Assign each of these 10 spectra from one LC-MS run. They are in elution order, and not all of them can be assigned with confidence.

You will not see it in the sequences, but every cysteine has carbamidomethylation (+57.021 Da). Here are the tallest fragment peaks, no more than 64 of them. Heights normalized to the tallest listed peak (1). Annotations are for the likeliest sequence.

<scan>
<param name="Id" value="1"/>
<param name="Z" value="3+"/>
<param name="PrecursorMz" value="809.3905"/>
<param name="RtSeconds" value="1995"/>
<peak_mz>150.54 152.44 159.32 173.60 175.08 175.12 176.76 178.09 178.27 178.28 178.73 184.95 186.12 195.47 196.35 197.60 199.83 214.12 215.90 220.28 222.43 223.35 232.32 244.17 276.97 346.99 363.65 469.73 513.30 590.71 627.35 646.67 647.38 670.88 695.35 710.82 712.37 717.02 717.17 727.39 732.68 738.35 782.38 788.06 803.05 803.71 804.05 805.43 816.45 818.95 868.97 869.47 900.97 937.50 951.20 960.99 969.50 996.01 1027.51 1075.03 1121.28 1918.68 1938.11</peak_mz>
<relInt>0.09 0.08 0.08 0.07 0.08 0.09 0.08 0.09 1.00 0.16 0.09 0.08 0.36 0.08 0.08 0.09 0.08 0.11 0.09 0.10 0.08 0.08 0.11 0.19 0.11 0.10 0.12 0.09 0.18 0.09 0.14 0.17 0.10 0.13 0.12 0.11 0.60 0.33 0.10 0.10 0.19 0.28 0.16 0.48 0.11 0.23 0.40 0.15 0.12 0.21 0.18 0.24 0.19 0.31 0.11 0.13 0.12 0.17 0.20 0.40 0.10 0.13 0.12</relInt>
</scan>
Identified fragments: 175.12: y1 +R | 513.30: y9^2 | 627.35: y11^2 +ID | 900.97: y16^2 | 969.50: y17^2 +H | 738.35: y19^3 +CD | 214.12: b2 +NV | 868.97: y16-CH4SO^2 | 937.50: y17-CH4SO^2 | 186.12: a2 | 788.06: precursor-CH4SO^3 | 803.71: precursor-NH3^3 | 804.05: precursor-NH3^3+i | 869.47: y16-CH4SO^2+i
Best hit: NVCDHTM(+15.99)AVEIDRGVIQEPAR 90%

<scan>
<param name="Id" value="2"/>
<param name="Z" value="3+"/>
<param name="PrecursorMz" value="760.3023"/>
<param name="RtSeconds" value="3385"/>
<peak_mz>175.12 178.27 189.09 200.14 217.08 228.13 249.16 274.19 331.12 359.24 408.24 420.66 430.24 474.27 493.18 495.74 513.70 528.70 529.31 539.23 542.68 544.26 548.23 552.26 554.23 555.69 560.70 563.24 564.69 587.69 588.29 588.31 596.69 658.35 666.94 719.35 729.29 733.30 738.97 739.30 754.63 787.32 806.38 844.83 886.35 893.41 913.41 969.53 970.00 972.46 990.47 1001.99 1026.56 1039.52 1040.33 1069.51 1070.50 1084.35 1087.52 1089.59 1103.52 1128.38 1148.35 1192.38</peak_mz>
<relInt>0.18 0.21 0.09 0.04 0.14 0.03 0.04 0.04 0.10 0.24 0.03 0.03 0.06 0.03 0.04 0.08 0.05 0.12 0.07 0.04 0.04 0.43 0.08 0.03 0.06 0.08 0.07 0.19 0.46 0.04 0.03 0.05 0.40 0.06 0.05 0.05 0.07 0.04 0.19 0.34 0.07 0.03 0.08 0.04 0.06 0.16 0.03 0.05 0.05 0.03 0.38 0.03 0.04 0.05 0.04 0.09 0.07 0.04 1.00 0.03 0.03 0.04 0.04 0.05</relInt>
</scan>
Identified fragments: 175.12: y1 +R | 359.24: y3 +AL | 474.27: y4 +D | 588.31: y5 +N | 719.35: y6 +M | 806.38: y7 +S | 893.41: y8 +S | 990.47: y9 +P | 495.74: y9^2 | 1087.52: y10 +P | 544.26: y10^2 | 787.32: y14^2 | 844.83: y15^2 +D | 217.08: b2 +SE | 331.12: b3 +N | 1192.38: b10 | 972.46: y9-H2O | 1069.51: y10-H2O | 1070.50: y10-NH3 | 1128.38: b10-CH4SO | 189.09: a2 | 738.97: precursor-CH4SO^3 | 754.63: precursor-NH3^3 | 200.14: internal NL-CO | 228.13: internal NL | 739.30: precursor-CH4SO^3+i
Best hit: SENLM(+15.99)DTTMDPPSSMNDALR + a calcium ion in place of two protons (+37.947 Da) (site open) 80% or SENLMDTTM(+15.99)DPPSSMNDALR, carrying a calcium ion in place of two protons (+37.947 Da) at an undetermined site 5%

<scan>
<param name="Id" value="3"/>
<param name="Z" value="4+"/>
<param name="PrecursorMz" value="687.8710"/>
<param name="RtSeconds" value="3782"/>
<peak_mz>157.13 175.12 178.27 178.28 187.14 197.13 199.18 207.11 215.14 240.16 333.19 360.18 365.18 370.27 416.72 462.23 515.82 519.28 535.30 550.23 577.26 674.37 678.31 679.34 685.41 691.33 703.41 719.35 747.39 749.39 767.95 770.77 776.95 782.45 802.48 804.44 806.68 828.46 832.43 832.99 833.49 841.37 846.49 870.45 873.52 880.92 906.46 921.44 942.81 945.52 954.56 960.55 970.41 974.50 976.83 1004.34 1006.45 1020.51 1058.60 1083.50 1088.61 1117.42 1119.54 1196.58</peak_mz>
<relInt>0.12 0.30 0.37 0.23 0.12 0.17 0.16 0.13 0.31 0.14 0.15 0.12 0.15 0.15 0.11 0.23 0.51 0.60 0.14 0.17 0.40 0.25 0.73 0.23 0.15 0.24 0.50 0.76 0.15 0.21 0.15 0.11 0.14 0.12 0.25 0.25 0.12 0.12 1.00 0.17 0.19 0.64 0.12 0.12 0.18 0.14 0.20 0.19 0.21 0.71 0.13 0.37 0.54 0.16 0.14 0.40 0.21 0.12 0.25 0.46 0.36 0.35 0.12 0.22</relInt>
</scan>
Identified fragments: 175.12: y1 +R | 703.41: y7 | 802.48: y8 +V | 873.52: y9 +A | 960.55: y10 +S | 1088.61: y12 +GA | 685.41: y7-H2O
Best hit: YVEKTAHRAVFATGQGASAVGLTASVR at M+1 60%

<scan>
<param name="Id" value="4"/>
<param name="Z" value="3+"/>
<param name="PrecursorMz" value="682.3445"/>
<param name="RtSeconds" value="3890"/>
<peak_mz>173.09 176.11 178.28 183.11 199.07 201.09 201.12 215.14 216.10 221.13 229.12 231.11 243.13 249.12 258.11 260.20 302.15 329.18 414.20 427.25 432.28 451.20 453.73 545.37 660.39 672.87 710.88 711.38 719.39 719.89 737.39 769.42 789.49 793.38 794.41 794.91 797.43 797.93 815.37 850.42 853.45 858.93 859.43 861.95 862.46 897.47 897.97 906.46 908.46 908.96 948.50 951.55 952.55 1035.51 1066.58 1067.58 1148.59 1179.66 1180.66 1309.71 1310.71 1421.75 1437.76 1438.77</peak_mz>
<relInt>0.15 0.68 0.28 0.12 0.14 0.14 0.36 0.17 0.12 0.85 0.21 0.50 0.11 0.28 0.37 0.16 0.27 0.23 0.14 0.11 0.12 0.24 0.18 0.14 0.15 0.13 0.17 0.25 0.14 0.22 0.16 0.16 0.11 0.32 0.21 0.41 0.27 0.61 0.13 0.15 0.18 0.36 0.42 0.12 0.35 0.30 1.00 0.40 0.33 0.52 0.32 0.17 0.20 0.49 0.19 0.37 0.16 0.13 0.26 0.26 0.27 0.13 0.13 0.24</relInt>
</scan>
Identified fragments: 672.87: y11^2 | 737.39: y12^2 +E | 794.91: y13^2 +D | 859.43: y14^2 +E | 908.96: y15^2 +V | 229.12: b2 +EV | 850.42: y14-H2O^2 | 201.12: a2
Best hit: EVVEDETELFPPN(+0.98)LTRR 40%

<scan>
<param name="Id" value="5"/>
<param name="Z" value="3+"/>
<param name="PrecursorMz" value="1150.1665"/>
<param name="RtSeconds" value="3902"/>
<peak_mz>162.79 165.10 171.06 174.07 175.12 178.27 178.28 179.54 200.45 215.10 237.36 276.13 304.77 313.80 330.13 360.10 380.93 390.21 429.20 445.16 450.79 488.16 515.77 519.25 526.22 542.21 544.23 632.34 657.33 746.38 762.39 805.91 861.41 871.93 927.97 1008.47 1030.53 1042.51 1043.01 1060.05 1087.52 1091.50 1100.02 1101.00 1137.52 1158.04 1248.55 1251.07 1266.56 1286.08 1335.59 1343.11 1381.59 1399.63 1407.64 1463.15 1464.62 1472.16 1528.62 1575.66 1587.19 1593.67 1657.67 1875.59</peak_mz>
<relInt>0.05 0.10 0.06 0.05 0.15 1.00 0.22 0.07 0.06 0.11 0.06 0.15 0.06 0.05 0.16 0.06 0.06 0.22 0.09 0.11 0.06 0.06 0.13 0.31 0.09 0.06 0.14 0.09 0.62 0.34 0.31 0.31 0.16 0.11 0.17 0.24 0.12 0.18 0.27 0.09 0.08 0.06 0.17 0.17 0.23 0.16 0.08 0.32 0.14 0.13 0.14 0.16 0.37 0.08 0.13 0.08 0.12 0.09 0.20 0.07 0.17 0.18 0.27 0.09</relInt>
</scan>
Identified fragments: 175.12: y1 +R | 1030.53: y8 | 515.77: y8^2 | 657.33: y11^2 +PAD | 762.39: y13^2 +PL | 805.91: y14^2 +S | 927.97: y16^2 +IM | 1042.51: y18^2 +ND | 1100.02: y19^2 +D | 1286.08: y23^2 | 1343.11: y24^2 +N | 1407.64: y25^2 +Q(+0.98) | 1472.16: y26^2 +E | 1587.19: y28^2 +DD | 276.13: b2 +FQ | 1091.50: y19-NH3^2 | 1463.15: y26-H2O^2 | 330.13: internal EEA | 360.10: internal DDE | 445.16: internal ADEE | 488.16: internal QDDE | 542.21: internal PADEE | 1043.01: y18^2+i
Best hit: FQDDEQ(+0.98)NAGEDDNDIMSPLPADEEAELQRR 45% or FQDDEQNAGEDDNDIMSPLPADEEAELQRR at M+1 35% or FQDDEQN(+0.98)AGEDDNDIMSPLPADEEAELQRR 5%

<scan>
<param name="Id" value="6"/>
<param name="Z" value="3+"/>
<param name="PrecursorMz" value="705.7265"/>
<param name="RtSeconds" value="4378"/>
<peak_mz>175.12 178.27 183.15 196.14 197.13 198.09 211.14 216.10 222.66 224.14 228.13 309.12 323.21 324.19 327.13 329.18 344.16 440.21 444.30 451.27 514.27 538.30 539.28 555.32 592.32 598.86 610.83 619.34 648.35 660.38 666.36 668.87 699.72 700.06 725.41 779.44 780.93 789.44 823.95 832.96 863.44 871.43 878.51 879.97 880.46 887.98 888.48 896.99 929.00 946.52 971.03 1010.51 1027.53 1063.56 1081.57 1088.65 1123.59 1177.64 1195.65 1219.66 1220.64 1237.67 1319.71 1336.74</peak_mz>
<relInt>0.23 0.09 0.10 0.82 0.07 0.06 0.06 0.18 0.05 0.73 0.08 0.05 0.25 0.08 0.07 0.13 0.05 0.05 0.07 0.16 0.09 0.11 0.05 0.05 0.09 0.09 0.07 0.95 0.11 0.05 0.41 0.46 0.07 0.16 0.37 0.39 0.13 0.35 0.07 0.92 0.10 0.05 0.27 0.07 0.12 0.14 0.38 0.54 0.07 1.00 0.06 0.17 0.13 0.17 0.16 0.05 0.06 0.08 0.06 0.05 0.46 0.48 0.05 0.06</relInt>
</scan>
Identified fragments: -
Best hit: unknown

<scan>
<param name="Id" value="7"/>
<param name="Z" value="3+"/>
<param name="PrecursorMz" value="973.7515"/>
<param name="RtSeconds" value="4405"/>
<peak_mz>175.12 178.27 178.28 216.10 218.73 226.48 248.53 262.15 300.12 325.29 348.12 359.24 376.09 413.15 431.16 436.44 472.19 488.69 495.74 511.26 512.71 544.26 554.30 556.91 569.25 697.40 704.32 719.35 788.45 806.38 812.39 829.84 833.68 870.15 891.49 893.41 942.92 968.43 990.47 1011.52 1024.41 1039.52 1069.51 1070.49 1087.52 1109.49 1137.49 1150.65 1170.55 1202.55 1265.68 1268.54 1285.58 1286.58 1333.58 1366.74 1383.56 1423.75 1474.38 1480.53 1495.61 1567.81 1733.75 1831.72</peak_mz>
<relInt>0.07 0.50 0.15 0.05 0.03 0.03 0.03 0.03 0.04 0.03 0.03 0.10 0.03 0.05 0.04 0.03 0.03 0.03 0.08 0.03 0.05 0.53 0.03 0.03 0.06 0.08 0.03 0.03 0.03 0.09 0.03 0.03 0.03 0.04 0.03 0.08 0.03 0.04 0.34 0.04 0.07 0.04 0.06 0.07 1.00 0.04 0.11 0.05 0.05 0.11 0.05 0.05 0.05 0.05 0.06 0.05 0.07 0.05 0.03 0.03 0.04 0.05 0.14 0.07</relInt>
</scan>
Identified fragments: 175.12: y1 +R | 359.24: y3 +AL | 719.35: y6 +MND | 806.38: y7 +S | 893.41: y8 +S | 990.47: y9 +P | 495.74: y9^2 | 1087.52: y10 +P | 544.26: y10^2 | 1202.55: y11 +D | 1333.58: y12 +M | 216.10: b2 +TN | 1024.41: b8 | 512.71: b8^2 | 1137.49: b9 +L | 569.25: b9^2 | 1268.54: b10 +M | 1383.56: b11 +D | 1831.72: b15 | 1069.51: y10-H2O | 1070.49: y10-NH3 | 812.39: b7-H3PO4 | 1039.52: b9-H3PO4 | 1170.55: b10-H3PO4 | 1285.58: b11-H3PO4 | 1733.75: b15-H3PO4 | 1109.49: a9 | 348.12: internal MDT | 1286.58: b11-H3PO4+i
Best hit: TNEIRS(+79.97)ENLMDTTMDPPSSMNDALR at M+1 95%

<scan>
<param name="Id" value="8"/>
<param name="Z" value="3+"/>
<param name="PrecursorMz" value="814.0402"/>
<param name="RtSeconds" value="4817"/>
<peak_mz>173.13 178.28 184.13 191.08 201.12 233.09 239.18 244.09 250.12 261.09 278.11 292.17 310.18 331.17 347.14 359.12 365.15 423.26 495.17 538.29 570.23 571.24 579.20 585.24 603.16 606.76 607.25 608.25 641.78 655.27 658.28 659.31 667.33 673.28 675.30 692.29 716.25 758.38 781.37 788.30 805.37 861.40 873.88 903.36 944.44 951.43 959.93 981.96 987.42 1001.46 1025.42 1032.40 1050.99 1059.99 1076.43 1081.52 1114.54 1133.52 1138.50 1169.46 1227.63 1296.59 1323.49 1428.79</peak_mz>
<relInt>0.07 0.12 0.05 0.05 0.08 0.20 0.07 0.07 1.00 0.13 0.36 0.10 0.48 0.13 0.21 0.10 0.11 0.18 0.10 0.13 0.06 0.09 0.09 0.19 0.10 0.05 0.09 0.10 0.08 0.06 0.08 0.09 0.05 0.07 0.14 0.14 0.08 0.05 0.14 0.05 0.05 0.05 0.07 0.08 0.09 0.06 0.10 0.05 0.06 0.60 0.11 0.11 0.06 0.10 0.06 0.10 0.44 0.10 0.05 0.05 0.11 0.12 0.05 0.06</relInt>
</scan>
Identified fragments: 310.18: y2 +YK | 423.26: y3 +I | 538.29: y4 +D | 667.33: y5 +E | 781.37: y6 +N | 944.44: y7 +Y | 1001.46: y8 +G | 1114.54: y9 +I | 1227.63: y10 +L | 278.11: b2 +NY | 365.15: b3 +S | 1076.43: b9 | 607.25: b10^2 +H | 292.17: y2-H2O | 261.09: b2-NH3 | 347.14: b3-H2O | 1138.50: b19-H2O^2 | 250.12: a2 | 173.13: internal SL-CO | 201.12: internal SL | 244.09: internal NE | 359.12: internal NED
Best hit: NYSLTVNMEHLIGYNEDIYK with an aluminium ion in place of three protons (+23.958 Da) (unlocalised) 90%

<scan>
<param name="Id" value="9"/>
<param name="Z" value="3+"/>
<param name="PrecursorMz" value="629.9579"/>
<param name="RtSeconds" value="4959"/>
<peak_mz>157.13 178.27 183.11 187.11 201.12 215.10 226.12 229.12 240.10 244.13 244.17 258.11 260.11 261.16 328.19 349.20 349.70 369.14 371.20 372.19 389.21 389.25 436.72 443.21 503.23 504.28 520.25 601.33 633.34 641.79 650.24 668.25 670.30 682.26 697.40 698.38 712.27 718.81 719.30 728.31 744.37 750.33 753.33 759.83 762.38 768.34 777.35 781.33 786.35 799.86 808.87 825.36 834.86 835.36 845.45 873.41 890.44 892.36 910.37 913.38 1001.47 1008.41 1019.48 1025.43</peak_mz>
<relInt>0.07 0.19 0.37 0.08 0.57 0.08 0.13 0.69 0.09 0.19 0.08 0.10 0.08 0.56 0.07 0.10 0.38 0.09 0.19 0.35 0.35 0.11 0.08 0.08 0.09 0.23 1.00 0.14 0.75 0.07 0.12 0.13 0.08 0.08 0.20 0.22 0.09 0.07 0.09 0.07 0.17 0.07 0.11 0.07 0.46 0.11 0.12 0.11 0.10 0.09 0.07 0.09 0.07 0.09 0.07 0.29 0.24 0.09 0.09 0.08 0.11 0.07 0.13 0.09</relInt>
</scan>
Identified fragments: 261.16: y2 +NK | 389.21: y3 +Q | 520.25: y4 +M | 633.34: y5 +L | 762.38: y6 +E | 890.44: y7 +Q | 1019.48: y8 +E | 229.12: b2 +LD | 328.19: b3 +V | 244.13: y2-NH3 | 371.20: y3-H2O | 372.19: y3-NH3 | 503.23: y4-NH3 | 744.37: y6-H2O | 873.41: y7-NH3 | 436.72: y7-H2O^2 | 1001.47: y8-H2O | 201.12: a2 | 187.11: internal DV-CO | 215.10: internal DV | 240.10: internal EQ-H2O | 258.11: internal EQ | 260.11: internal MQ
Best hit: LDVDTSTIEQELMQNK, carrying an aluminium ion in place of three protons (+23.958 Da) at an undetermined site 90%

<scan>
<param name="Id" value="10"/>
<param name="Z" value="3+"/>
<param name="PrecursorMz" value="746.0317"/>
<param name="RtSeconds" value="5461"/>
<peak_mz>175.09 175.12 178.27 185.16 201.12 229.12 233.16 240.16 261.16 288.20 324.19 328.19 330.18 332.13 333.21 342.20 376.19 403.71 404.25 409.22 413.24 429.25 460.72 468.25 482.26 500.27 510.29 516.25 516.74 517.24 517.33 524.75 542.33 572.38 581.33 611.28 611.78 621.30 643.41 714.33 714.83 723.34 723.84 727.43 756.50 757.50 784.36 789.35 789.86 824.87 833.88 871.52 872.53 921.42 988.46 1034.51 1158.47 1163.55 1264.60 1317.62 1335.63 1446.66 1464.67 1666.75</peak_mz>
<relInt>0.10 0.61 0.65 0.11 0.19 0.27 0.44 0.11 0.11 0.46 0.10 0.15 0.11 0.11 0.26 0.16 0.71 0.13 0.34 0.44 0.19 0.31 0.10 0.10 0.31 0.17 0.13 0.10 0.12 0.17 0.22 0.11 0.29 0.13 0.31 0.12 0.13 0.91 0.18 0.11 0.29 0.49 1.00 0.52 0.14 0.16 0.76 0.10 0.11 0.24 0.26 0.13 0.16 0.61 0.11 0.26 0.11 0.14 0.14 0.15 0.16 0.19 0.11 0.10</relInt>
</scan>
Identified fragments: -
Best hit: no reliable match

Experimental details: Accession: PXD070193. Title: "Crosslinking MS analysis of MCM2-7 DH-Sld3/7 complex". Sample: Saccharomyces cerevisiae. Conditions of this sample: run type: fraction series; material: purified MCM2-7 double hexamer-Sld3/Sld7 protein complex; treatment: BS3 crosslinking; dose: 5 mM BS3; extract: tryptic peptides, size exclusion enriched crosslinked peptides; fraction: SEC fraction 9. Enzyme: trypsin. Instrument = Orbitrap Fusion Lumos.